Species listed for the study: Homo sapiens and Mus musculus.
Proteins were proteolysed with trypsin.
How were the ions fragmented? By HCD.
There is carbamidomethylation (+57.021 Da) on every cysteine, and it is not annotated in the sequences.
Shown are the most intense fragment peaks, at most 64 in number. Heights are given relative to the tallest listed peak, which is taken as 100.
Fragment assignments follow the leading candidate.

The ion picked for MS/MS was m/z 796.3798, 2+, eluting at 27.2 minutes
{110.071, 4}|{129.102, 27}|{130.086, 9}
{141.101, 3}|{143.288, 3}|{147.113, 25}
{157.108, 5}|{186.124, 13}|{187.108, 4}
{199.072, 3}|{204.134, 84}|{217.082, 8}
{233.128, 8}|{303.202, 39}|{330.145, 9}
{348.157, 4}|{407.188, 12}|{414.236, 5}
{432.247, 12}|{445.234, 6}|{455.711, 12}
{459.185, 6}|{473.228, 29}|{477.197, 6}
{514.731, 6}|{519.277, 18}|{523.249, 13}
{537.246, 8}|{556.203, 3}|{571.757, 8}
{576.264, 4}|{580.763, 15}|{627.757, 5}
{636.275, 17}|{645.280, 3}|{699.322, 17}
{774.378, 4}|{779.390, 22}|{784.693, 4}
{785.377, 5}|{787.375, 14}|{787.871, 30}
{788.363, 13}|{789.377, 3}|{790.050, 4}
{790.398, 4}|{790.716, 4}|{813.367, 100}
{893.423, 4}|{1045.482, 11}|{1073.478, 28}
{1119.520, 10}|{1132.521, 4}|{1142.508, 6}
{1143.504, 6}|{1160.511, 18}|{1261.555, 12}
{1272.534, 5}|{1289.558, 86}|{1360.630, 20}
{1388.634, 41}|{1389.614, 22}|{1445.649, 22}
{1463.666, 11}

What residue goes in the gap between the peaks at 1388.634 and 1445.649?
The gap comes to 57.015. The residue that fits is glycine (G), residue mass 57.021.

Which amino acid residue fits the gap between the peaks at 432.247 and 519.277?
A gap of 87.030 fits serine (S), residue mass 87.032.

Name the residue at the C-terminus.
Lysine (K).

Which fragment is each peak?
147.113 y1, 204.134 y2, 303.202 y3, 432.247 y4, 519.277 y5, 779.390 y7, 893.423 y8, 1119.520 y10, 473.228 b4, 699.322 b6, 813.367 b7, 407.188 b7(2+), 455.711 b8(2+), 1073.478 b9, 537.246 b9(2+), 1160.511 b10, 580.763 b10(2+), 1289.558 b11, 645.280 b11(2+), 1388.634 b12, 1445.649 b13, 129.102 y1-18, 130.086 y1-17, 186.124 y2-18, 187.108 y2-17, 414.236 y4-18, 1360.630 y12-18, 1142.508 b10-18, 1143.504 b10-17, 571.757 b10-18(2+), 1272.534 b11-17, 636.275 b11-18(2+), 445.234 a4, 785.377 a7, 1045.482 a9, 1132.521 a10, 1261.555 a11, 787.375 parent-18(2+), 787.871 parent-17(2+), 199.072 internal SE-18, 217.082 internal SE, 330.145 internal PYS-18, 348.157 internal PYS, 477.197 internal PYSE, 576.264 internal PYSEV

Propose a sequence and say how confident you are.
RGQMPENPYSEVGK (confidence 99%)

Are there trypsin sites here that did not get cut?
The sequence shows 1: after R1.

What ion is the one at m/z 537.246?
For m/z 537.246, the assignment is b9(2+): the first 9 residues (RGQMPENPY), charge 2+.